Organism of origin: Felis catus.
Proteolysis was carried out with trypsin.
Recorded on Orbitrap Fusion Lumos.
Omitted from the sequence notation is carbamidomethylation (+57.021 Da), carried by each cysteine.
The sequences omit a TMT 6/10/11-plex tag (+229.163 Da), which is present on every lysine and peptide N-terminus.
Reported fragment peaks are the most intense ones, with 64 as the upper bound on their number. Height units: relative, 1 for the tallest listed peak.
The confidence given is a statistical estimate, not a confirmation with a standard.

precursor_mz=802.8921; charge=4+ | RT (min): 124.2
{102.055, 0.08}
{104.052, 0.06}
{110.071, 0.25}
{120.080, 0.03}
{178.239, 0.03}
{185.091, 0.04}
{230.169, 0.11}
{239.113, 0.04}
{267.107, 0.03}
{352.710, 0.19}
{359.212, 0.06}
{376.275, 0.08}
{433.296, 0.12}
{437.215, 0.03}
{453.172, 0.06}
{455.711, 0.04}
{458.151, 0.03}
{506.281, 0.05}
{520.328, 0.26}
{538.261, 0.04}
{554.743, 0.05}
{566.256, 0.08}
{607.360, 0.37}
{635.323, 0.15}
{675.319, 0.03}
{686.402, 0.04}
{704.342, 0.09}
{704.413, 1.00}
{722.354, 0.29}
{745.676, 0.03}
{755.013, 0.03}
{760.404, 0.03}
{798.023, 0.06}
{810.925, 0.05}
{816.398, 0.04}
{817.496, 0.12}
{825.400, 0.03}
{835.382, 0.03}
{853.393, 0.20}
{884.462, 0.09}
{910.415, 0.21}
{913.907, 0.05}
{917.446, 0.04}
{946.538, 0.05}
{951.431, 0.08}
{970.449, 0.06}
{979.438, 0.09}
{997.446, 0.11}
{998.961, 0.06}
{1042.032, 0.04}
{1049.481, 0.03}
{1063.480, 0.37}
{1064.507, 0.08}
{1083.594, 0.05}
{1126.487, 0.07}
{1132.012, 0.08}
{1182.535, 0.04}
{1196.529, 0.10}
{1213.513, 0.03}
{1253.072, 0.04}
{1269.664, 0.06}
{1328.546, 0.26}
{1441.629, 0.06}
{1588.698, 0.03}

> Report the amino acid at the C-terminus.
K, lysine.

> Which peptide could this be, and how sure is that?
EFESMGSESDIFTHLGEHELPSSGK
ID confidence: 0.99

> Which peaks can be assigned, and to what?
y(1) +K at 376.28; y(2) +G at 433.30; y(3) +S at 520.33; y(4) +S at 607.36; y(5) +P at 704.41; y(5)^2 at 352.71; y(6) +L at 817.50; y(7) +E at 946.54; y(8) +H at 1083.59; y(10) +GE at 1269.66; y(12)^2 +HL at 760.40; y(13)^2 +T at 810.93; y(14)^2 +F at 884.46; y(17)^2 +SDI at 1042.03; b(1) +E at 359.21; b(2) +F at 506.28; b(3) +E at 635.32; b(4) +S at 722.35; b(5) +M at 853.39; b(6) +G at 910.42; b(7) +S at 997.45; b(8) +E at 1126.49; b(9) +S at 1213.51; b(10) +D at 1328.55; b(11) +I at 1441.63; b(12) +F at 1588.70; b(14)^2 +TH at 913.91; b(15)^2 +L at 970.45; b(16)^2 +G at 998.96; b(17)^2 +E at 1063.48; b(18)^2 +H at 1132.01; b(18)^3 at 755.01; b(19)^2 +E at 1196.53; b(19)^3 at 798.02; b(20)^2 +L at 1253.07; y(5)-18 at 686.40; b(4)-18 at 704.34; b(5)-18 at 835.38; b(7)-18 at 979.44; a(5) at 825.40; internal PS at 185.09; internal TH at 239.11; internal EH at 267.11; internal HLGE at 437.22; internal GEHE at 453.17; immonium E at 102.06; immonium M at 104.05; immonium H at 110.07; immonium F at 120.08; cleaved tag at 230.17

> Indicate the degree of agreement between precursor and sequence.
Theory gives m/z 802.8932; the error is then -1.3 ppm.

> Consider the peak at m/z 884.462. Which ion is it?
m/z 884.462 = y(14)^2; the last 14 residues (FTHLGEHELPSSGK), charge 2+.